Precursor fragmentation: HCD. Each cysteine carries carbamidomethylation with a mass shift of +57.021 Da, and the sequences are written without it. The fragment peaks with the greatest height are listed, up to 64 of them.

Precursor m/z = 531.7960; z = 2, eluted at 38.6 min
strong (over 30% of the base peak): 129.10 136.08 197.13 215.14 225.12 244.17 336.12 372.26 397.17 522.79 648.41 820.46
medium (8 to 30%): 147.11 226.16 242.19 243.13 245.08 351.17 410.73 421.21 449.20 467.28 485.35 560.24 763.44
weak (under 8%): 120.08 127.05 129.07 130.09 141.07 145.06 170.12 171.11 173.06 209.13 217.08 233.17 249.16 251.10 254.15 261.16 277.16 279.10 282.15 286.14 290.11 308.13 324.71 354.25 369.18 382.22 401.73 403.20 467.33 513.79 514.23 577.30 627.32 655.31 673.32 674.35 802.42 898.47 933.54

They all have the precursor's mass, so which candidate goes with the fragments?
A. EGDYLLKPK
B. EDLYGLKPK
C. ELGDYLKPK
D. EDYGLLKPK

C: ELGDYLKPK. Count of matched b and y ions: 6 for A, 7 for B, 13 for C and 7 for D.

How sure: 99%
Assignments: y1 147.11, y2 244.17, y3 372.26, y4 485.35, y5 648.41, y5^2 324.71, y6 763.44, y6^2 382.22, y7 820.46, y7^2 410.73, y8 933.54, y8^2 467.28, b2 243.13, y1-H2O 129.10, y1-NH3 130.09, y2-H2O 226.16, y3-H2O 354.25, y4-H2O 467.33, y7-H2O^2 401.73, b2-H2O 225.12, b3-H2O 282.15, b4-H2O 397.17, b5-H2O 560.24, b6-H2O 673.32, b8-H2O 898.47, a2 215.14, prec-H2O^2 522.79, internal-GD-CO 145.06, internal-LG 171.11, internal-GD 173.06, internal-LK 242.19, internal-YL-CO 249.16, internal-DY-CO 251.10, internal-YL 277.16, internal-DY 279.10, internal-LGD 286.14, internal-GDY 336.12, internal-LGDY 449.20, imm(Y) 136.08